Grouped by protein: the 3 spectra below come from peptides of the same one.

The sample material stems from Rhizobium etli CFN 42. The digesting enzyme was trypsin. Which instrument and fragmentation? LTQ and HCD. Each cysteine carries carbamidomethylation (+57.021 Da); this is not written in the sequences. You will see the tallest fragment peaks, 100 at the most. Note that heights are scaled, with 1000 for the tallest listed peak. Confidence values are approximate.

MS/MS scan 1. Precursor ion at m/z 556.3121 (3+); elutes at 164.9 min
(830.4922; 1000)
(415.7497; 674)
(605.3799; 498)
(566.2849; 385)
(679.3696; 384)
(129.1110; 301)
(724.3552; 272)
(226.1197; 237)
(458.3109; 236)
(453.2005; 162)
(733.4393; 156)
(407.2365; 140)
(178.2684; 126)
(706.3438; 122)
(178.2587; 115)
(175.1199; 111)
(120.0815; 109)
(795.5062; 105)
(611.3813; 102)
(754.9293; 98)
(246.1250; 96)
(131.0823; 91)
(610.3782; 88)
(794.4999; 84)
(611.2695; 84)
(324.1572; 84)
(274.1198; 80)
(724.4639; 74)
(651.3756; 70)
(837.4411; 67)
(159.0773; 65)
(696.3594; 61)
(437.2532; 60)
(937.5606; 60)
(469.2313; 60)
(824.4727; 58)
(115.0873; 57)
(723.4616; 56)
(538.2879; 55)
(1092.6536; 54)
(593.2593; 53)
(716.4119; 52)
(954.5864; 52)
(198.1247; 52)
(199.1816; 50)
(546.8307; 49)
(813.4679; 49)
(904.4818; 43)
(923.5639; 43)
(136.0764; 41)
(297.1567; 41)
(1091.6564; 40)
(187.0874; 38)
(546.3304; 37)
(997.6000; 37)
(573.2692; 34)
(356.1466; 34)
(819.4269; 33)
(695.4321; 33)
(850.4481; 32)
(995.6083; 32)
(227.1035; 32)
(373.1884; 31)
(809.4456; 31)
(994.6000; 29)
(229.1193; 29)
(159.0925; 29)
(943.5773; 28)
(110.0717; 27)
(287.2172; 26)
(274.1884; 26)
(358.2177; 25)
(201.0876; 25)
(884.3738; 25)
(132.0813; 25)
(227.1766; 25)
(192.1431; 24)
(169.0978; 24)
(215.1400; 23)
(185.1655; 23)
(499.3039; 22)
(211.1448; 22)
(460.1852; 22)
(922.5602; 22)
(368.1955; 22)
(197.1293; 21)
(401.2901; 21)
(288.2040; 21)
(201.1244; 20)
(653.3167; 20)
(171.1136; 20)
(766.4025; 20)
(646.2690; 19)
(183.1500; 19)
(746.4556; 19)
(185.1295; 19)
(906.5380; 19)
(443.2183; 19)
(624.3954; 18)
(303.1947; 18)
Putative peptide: SAPPEELIPQFGLIR 99%
Peak assignments: y1 at 175.1199, y2 at 288.2040, y3 at 401.2901, y4 at 458.3109, y5 at 605.3799, y5²⁺ at 303.1947, y6 at 733.4393, y7 at 830.4922, y7²⁺ at 415.7497, y8 at 943.5773, y13²⁺ at 754.9293, b2 at 159.0773, b6 at 611.2695, b7 at 724.3552, b8 at 837.4411, y6-NH3 at 716.4119, y7-NH3 at 813.4679, y7-NH3²⁺ at 407.2365, b6-H2O at 593.2593, b7-H2O at 706.3438, b8-H2O at 819.4269, a2 at 131.0823, a7 at 696.3594, a8 at 809.4456, AP internal at 169.0978, GL internal at 171.1136, IP-CO internal at 183.1500, PQ-CO internal at 198.1247, LI-CO internal at 199.1816, IP internal at 211.1448, PQ internal at 226.1197, PE internal at 227.1035, LI internal at 227.1766, PPE internal at 324.1572, PEE internal at 356.1466, PQF internal at 373.1884, PPEE internal at 453.2005, PEEL internal at 469.2313, PPEEL internal at 566.2849, PPEELI internal at 679.3696, immonium F at 120.0815

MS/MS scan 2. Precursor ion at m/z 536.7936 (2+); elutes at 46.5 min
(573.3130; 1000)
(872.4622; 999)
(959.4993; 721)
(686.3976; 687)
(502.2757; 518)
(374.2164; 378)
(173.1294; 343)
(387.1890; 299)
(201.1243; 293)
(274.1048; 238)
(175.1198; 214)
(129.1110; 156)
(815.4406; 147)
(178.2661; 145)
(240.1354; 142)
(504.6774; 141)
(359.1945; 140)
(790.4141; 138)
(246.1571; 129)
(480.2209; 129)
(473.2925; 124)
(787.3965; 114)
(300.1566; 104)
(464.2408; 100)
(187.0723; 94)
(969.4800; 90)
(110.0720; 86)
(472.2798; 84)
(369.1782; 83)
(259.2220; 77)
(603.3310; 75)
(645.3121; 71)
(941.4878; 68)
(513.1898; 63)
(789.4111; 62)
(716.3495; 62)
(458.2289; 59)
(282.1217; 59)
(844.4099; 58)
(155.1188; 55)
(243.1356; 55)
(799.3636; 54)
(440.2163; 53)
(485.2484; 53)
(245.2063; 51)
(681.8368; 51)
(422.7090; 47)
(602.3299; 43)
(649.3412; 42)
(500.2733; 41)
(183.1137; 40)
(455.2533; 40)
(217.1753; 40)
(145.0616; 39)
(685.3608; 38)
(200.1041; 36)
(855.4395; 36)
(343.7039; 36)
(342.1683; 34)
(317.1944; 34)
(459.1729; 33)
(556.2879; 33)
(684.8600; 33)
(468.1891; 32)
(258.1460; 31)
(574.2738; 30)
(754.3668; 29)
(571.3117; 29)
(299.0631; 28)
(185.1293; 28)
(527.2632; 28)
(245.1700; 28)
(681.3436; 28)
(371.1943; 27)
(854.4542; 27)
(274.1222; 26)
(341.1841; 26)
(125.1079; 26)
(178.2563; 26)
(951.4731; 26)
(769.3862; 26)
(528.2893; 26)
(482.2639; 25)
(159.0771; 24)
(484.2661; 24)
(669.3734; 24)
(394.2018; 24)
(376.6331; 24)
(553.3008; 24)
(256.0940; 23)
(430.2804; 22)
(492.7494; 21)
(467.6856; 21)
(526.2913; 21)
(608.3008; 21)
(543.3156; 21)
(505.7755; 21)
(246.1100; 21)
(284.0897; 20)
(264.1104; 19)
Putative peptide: LSGELAQGAAR 99%
Peak assignments: y1 at 175.1198, y2 at 246.1571, y3 at 317.1944, y4 at 374.2164, y5 at 502.2757, y6 at 573.3130, y7 at 686.3976, y7²⁺ at 343.7039, y8 at 815.4406, y9 at 872.4622, y10 at 959.4993, b2 at 201.1243, b3 at 258.1460, b4 at 387.1890, b5 at 500.2733, b6 at 571.3117, y5-NH3 at 485.2484, y6-NH3 at 556.2879, y7-NH3 at 669.3734, y9-H2O at 854.4542, y9-NH3 at 855.4395, y10-H2O at 941.4878, b2-H2O at 183.1137, b3-H2O at 240.1354, b4-H2O at 369.1782, b5-H2O at 482.2639, b6-H2O at 553.3008, a2 at 173.1294, a4 at 359.1945, a5 at 472.2798, a6 at 543.3156, SG internal at 145.0616, GE-CO internal at 159.0771, LA internal at 185.1293, GE internal at 187.0723, AQ internal at 200.1041, EL internal at 243.1356, SGE-H2O internal at 256.0940, SGE internal at 274.1048, GEL internal at 300.1566, GELA internal at 371.1943

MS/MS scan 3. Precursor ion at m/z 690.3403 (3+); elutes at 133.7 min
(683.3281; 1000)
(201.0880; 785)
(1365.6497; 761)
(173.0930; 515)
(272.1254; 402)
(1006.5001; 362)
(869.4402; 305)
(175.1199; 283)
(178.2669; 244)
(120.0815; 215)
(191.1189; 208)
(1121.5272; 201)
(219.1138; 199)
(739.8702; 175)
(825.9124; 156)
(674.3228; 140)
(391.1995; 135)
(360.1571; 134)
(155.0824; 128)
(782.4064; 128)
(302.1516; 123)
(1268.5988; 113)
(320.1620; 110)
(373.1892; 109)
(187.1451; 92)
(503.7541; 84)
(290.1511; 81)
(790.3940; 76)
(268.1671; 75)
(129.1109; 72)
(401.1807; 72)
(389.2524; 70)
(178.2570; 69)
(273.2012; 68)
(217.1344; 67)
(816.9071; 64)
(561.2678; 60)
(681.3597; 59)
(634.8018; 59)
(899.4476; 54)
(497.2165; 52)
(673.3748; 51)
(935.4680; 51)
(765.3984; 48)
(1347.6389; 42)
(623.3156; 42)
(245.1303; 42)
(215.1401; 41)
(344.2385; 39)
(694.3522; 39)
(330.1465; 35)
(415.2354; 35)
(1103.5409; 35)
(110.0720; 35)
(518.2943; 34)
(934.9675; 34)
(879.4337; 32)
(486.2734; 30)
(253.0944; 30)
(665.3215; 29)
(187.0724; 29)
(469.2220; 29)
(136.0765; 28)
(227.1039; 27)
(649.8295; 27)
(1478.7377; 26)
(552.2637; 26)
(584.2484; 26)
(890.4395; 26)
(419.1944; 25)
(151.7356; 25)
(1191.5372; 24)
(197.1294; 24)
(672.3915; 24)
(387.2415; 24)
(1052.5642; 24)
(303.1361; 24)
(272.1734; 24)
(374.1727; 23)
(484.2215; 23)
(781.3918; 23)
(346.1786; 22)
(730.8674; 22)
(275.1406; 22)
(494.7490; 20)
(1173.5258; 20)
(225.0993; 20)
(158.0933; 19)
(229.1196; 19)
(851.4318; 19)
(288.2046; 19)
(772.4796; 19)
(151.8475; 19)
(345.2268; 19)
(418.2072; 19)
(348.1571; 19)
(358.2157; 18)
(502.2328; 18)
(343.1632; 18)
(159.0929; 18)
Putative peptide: AEAFATLPFDHSTYETIR 99%
Peak assignments: y1 at 175.1199, y2 at 288.2046, y3 at 389.2524, y4 at 518.2943, y5 at 681.3597, y6 at 782.4064, y7 at 869.4402, y8 at 1006.5001, y8²⁺ at 503.7541, y9 at 1121.5272, y9²⁺ at 561.2678, y10 at 1268.5988, y10²⁺ at 634.8018, y11 at 1365.6497, y11²⁺ at 683.3281, y12 at 1478.7377, y12²⁺ at 739.8702, y13²⁺ at 790.3940, y14²⁺ at 825.9124, y15²⁺ at 899.4476, y16²⁺ at 934.9675, b2 at 201.0880, b3 at 272.1254, b4 at 419.1944, y1-NH3 at 158.0933, y7-H2O at 851.4318, y8-H2O²⁺ at 494.7490, y9-H2O²⁺ at 552.2637, y11-H2O at 1347.6389, y11-H2O²⁺ at 674.3228, y12-H2O²⁺ at 730.8674, y13-H2O²⁺ at 781.3918, y14-H2O²⁺ at 816.9071, y15-H2O²⁺ at 890.4395, b4-H2O at 401.1807, a2 at 173.0930, a4 at 391.1995, TL-CO internal at 187.1451, AF-CO internal at 191.1189, TL-H2O internal at 197.1294, TL internal at 215.1401, PF-CO internal at 217.1344, AF internal at 219.1138, HS internal at 225.0993, PF internal at 245.1303, DH internal at 253.0944, AFA internal at 290.1511, FAT-H2O internal at 302.1516, FAT internal at 320.1620, EAF-H2O internal at 330.1465, EAF internal at 348.1571, LPF internal at 358.2157, PFD internal at 360.1571, PFDH internal at 497.2165, PFDHS internal at 584.2484, immonium H at 110.0720, immonium F at 120.0815, immonium Y at 136.0765, y16²⁺ iso1 at 935.4680

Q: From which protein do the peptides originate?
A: DNA polymerase I (polA, Q2KDW0).

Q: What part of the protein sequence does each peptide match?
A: SAPPEELIPQFGLIR (88-102), AEAFATLPFDHSTYETIR (366-383), LSGELAQGAAR (619-629).

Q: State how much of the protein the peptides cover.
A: They account for 44 of the protein's 999 residues (4%).